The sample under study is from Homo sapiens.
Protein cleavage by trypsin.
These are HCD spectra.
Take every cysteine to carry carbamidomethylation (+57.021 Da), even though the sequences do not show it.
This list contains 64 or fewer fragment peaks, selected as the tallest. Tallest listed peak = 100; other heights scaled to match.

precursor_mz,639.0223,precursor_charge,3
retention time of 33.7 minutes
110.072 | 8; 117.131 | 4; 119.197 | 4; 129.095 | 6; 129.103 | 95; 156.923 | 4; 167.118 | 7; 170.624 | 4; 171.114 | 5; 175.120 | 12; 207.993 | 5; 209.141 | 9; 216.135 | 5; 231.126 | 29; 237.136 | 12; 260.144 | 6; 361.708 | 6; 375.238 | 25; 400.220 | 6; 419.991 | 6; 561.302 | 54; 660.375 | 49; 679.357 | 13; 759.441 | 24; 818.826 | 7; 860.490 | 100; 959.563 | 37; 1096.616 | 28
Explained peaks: y1 (175.120) | y3 (375.238) | y5 (561.302) | y6 (660.375) | y7 (759.441) | y8 (860.490) | y9 (959.563) | y10 (1096.616) | b2 (260.144) | int HV-CO (209.141) | int SK (216.135) | int HV (237.136) | immonium H (110.072)
Ranked matches:
* KMSGTVSKHVTVVGELSR (99%)
PTMs: none
Formula: C81H143N25O26S
Theoretical neutral mass: 1914.0357 Da
Error: +4.9 ppm
Matched intensity: 65%
Protein's organism: Homo sapiens
Observed mass: 1914.045 Da